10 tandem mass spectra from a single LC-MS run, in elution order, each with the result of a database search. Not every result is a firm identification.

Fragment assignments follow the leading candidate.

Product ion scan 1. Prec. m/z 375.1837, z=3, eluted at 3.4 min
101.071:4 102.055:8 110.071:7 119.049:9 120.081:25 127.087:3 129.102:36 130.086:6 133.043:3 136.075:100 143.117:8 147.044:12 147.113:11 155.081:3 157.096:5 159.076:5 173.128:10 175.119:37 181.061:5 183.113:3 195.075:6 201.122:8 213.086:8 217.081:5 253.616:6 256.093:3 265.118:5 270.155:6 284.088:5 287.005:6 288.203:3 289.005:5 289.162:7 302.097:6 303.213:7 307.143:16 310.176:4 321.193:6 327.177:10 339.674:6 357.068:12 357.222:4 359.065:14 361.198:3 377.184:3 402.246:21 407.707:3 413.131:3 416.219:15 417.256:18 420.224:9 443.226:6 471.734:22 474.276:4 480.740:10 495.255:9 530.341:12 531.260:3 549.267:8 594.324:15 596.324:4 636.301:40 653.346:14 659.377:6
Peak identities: 175.119 y1, 303.213 y2, 417.256 y3, 530.341 y4, 659.377 y5, 416.219 y6^2, 480.740 y7^2, 321.193 y5-H2O^2, 407.707 y6-NH3^2, 471.734 y7-H2O^2, 265.118 a2, 102.055 immonium E, 136.075 immonium Y
Match: YED[+57.0215]EINKR - 65% / YEDE[+57.0215]INKR - 10% / other - 25%

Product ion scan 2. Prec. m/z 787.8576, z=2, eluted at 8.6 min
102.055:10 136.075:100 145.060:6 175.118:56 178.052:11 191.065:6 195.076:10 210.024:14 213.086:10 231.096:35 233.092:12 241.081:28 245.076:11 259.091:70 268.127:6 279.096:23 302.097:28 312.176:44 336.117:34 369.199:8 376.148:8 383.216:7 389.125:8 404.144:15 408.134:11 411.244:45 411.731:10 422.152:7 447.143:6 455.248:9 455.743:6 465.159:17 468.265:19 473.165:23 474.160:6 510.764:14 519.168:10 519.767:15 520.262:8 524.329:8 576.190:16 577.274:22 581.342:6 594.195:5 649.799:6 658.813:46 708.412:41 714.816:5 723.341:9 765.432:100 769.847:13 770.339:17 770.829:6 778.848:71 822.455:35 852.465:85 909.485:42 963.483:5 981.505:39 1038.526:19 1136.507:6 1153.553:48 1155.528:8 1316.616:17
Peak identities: 175.118 y1, 312.176 y2, 411.244 y3, 524.329 y4, 708.412 y6, 765.432 y7, 383.216 y7^2, 852.465 y8, 981.505 y9, 1153.553 y10, 577.274 y10^2, 1316.616 y11, 658.813 y11^2, 259.091 b2, 422.152 b3, 714.816 y12-NH3^2, 241.081 b2-H2O, 404.144 b3-H2O, 576.190 b4-H2O, 102.055 a1, 231.096 a2, 778.848 precursor-H2O^2, 145.060 int SG, 302.097 int D[+57.0215]E, 336.117 int YD[+57.0215], 389.125 int D[+57.0215]ES, 465.159 int EYD[+57.0215], 136.075 immonium Y
Match: EEYD[+57.0215]ESGPSIVHR - 40% / EEYDESGPSIVH[+57.0215]R - 15% / other - 45%

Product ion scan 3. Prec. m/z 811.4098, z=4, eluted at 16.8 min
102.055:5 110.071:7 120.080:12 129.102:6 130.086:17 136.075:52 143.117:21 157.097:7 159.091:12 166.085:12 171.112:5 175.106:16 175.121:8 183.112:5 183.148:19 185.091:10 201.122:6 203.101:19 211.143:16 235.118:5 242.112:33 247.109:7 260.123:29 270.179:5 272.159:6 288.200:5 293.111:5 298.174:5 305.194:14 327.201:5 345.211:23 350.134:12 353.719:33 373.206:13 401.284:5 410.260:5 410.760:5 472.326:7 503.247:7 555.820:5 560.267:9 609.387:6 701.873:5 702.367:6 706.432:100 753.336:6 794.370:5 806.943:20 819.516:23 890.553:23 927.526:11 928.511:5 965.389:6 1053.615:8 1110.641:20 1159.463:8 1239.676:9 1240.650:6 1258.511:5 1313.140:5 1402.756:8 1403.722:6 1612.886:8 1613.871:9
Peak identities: none
Match: unassigned

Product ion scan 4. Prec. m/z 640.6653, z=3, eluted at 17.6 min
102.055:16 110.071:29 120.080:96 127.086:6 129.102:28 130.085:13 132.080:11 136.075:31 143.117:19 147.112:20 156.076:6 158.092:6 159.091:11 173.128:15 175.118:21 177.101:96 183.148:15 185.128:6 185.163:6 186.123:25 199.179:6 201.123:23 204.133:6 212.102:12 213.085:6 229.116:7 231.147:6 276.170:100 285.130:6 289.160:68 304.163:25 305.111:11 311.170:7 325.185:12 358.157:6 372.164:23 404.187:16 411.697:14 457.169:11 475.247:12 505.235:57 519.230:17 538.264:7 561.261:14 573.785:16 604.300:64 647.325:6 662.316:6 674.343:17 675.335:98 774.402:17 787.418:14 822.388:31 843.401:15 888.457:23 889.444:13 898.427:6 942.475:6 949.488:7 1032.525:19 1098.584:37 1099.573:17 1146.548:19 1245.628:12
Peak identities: 175.118 y1, 289.160 y3, 404.187 y4, 505.235 y5, 604.300 y6, 675.335 y7, 774.402 y8, 888.457 y9, 1098.584 y11, 304.163 b2, 538.264 b4, 822.388 b6, 411.697 b6^2, 1032.525 b8, 1146.548 b9, 573.785 b9^2, 1245.628 b10, 158.092 y1-NH3, 177.101 a1, 276.170 a2, 173.128 int VT-CO, 201.123 int VT, 325.185 int PIN, 372.164 int YAH, 519.230 int YAHF, 110.071 immonium H, 120.080 immonium F, 136.075 immonium Y
Match: [+57.0215]-FVYAHFPINVAVTDGGR - 65% / other - 35%

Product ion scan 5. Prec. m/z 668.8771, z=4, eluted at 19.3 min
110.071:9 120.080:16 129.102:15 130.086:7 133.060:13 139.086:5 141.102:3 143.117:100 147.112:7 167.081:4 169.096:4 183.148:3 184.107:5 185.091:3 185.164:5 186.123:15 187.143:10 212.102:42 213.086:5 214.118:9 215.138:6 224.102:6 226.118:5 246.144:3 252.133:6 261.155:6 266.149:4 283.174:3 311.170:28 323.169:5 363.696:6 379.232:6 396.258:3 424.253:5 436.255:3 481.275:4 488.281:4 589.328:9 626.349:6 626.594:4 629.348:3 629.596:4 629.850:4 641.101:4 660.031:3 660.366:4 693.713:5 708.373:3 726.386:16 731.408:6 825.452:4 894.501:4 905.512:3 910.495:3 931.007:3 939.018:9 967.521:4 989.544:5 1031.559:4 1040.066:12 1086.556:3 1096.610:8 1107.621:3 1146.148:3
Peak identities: 147.112 y1, 261.155 y2, 488.281 y4, 589.328 y5, 726.386 y6, 363.696 y6^2, 825.452 y7, 1086.556 y9, 939.018 y16^2, 626.349 y16^3, 989.544 y17^2, 660.031 y17^3, 1040.066 y18^2, 693.713 y18^3, 1096.610 y19^2, 731.408 y19^3, 1146.148 y20^2, 481.275 b4, 129.102 y1-H2O, 130.086 y1-NH3, 708.373 y6-H2O, 1031.559 y18-NH3^2, 143.117 a1, 184.107 int PN-CO, 185.091 int PD-CO, 186.123 int NV-CO, 187.143 int LT-CO, 212.102 int PN, 213.086 int PD, 214.118 int NV, 215.138 int LT, 311.170 int PNV, 424.253 int PNVL, 110.071 immonium H, 120.080 immonium F, 660.366 y17^3 iso1
Match: [+57.0215]-LPNVLTTPIRPDLVNFVHTNLNK - 65% / other - 35%

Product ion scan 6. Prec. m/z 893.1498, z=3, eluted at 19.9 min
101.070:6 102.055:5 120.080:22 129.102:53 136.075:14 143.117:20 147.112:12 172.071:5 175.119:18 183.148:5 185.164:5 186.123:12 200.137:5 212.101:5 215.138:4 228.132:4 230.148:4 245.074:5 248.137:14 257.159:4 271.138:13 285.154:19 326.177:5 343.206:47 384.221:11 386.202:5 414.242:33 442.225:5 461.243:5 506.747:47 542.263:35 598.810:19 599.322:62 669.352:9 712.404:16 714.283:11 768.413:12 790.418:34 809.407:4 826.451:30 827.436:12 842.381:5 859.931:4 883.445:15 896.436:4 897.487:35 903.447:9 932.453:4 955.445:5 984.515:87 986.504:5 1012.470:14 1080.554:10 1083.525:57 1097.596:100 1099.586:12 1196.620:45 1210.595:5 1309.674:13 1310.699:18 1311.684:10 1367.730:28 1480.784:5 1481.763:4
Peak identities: 175.119 y1, 343.206 y3, 414.242 y4, 599.322 y6, 712.404 y7, 826.451 y8, 897.487 y9, 984.515 y10, 1097.596 y11, 1310.699 y13, 1367.730 y14, 669.352 b7, 768.413 b8, 883.445 b9, 442.225 b9^2, 1012.470 b10, 506.747 b10^2, 1083.525 b11, 542.263 b11^2, 1196.620 b12, 598.810 b12^2, 1309.674 b13, 1480.784 b15, 790.418 b16^2, 326.177 y3-NH3, 809.407 y8-NH3, 1080.554 y11-NH3, 101.070 a2, 172.071 int GN, 200.137 int NL-CO, 228.132 int NL, 245.074 int DE, 271.138 int GNV, 285.154 int IGN, 384.221 int IGNV, 386.202 int ISAN, 102.055 immonium E
Match: AGIKPSDVDEAIIGNVISANLGQAPAR isolated at M+1 - 99%

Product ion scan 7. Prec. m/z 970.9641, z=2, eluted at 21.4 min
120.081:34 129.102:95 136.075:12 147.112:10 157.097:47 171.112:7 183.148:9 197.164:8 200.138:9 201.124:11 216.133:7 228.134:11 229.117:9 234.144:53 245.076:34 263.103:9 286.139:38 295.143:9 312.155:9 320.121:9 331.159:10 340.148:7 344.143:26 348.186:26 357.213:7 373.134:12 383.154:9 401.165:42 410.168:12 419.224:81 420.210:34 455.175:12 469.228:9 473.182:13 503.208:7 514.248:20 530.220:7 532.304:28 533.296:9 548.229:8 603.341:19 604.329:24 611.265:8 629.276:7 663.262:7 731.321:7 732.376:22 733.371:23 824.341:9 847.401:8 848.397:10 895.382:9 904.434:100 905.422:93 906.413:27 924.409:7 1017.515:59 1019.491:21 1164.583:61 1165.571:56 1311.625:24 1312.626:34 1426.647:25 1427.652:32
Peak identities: 147.112 y1, 234.144 y2, 348.186 y3, 419.224 y4, 532.304 y5, 603.341 y6, 904.434 y9, 1017.515 y10, 1164.583 y11, 157.097 b2, 286.139 b3, 401.165 b4, 514.248 b5, 629.276 b6, 216.133 y2-H2O, 331.159 y3-NH3, 383.154 b4-H2O, 611.265 b6-H2O, 129.102 a2, 171.112 int IG, 201.124 int VE-CO, 229.117 int VE, 245.076 int ED, 263.103 int DF, 295.143 int FF, 344.143 int VED, 373.134 int GDEA, 410.168 int DFF, 120.081 immonium F
Match: GVEDLDFFIGDEAIANSK isolated at M+1 - 85% / other - 15%

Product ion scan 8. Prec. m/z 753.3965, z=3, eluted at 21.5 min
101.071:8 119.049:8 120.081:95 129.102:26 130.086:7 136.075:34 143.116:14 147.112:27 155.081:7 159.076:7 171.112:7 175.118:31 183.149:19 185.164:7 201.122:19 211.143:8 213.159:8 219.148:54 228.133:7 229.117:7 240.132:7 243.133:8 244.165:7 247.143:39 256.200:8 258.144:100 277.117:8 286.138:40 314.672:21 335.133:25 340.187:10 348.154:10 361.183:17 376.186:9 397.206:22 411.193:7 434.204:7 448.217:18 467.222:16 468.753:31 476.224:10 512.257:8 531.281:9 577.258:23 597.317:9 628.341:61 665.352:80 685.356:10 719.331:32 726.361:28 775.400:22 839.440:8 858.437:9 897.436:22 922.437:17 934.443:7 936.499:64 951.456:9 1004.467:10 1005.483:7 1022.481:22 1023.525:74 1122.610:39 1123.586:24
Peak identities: 147.112 y1, 397.206 y3, 597.317 y5, 726.361 y6, 839.440 y7, 936.499 y8, 468.753 y8^2, 1023.525 y9, 1122.610 y10, 247.143 b2, 376.186 b3, 951.456 b10, 1022.481 b11, 129.102 y1-H2O, 130.086 y1-NH3, 1004.467 b11-H2O, 219.148 a2, 159.076 int GT, 183.149 int PI-CO, 185.164 int IV-CO, 201.122 int SI, 211.143 int PI, 213.159 int IV, 243.133 int IE, 277.117 int FE, 340.187 int PIE, 348.154 int FEA, 120.081 immonium F, 136.075 immonium Y
Match: VFEAFGAGTAAIVSPIESISYK isolated at M+1 - 99%

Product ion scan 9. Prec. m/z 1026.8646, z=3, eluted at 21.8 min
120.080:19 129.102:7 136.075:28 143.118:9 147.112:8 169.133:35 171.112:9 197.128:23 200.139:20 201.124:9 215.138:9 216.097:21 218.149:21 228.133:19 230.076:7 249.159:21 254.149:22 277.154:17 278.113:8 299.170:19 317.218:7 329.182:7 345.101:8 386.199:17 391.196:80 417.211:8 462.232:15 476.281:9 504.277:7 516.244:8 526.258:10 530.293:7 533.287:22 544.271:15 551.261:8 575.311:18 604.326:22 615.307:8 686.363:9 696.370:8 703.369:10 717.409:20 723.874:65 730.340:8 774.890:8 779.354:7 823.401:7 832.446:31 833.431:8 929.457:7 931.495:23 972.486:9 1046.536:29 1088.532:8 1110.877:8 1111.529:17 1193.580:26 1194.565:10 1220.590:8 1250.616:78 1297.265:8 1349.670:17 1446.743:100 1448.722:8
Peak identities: 147.112 y1, 218.149 y2, 317.218 y3, 533.287 y5, 604.326 y6, 717.409 y7, 832.446 y8, 931.495 y9, 1046.536 y10, 1193.580 y11, 1250.616 y12, 1349.670 y13, 1446.743 y14, 723.874 y14^2, 277.154 b2, 391.196 b3, 504.277 b4, 575.311 b5, 703.369 b6, 129.102 y1-H2O, 200.139 y2-H2O, 201.124 y2-NH3, 686.363 b6-NH3, 972.486 b10-NH3, 249.159 a2, 476.281 a4, 143.118 int AV-CO, 169.133 int PV-CO, 171.112 int AV, 197.128 int PV, 216.097 int NT, 228.133 int NL, 254.149 int PVG, 278.113 int YN, 299.170 int NLA, 329.182 int LNT, 386.199 int TGLN, 462.232 int YNLA, 516.244 int PVGFD, 615.307 int PVGFDV, 120.080 immonium F, 136.075 immonium Y
Match: LYNLAQGGTAVGTGLNTPVGFDVDIASEVAK isolated at M+1 - 98%

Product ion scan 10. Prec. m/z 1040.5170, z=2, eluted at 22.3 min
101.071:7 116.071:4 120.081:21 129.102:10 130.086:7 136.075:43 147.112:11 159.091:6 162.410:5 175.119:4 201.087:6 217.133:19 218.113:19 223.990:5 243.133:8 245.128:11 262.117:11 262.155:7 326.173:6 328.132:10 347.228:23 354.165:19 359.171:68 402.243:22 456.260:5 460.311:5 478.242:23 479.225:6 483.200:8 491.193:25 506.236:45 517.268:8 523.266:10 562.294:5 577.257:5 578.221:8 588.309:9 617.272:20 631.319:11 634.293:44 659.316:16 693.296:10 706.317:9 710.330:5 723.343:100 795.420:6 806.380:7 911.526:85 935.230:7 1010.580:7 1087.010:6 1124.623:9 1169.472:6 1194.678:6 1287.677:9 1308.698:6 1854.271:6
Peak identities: 175.119 y1, 402.243 y4, 517.268 y5, 588.309 y6, 911.526 y9, 456.260 y9^2, 1010.580 y10, 1124.623 y11, 1287.677 y12, 795.420 y15^2, 328.132 b3, 491.193 b4, 578.221 b5, 1169.472 b10, 101.071 immonium Q, 136.075 immonium Y
Match: C[+39.9949]ALYSSQYNVPIIADGGIR - 40% / other - 60%

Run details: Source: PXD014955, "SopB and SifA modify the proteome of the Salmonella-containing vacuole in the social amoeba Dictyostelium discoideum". The study covers Dictyostelium discoideum and Salmonella enterica subsp. enterica serovar Typhimurium str. 14028S. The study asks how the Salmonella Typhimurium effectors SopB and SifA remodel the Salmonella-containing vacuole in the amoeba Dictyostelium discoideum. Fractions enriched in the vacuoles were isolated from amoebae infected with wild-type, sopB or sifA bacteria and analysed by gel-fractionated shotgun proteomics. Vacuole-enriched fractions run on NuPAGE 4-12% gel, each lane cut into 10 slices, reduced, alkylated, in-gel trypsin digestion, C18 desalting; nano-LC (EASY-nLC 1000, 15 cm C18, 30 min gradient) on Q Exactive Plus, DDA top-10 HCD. Sample conditions: fraction: gel slice 6. Protein digestion was performed with trypsin. Acquired with HCD fragmentation.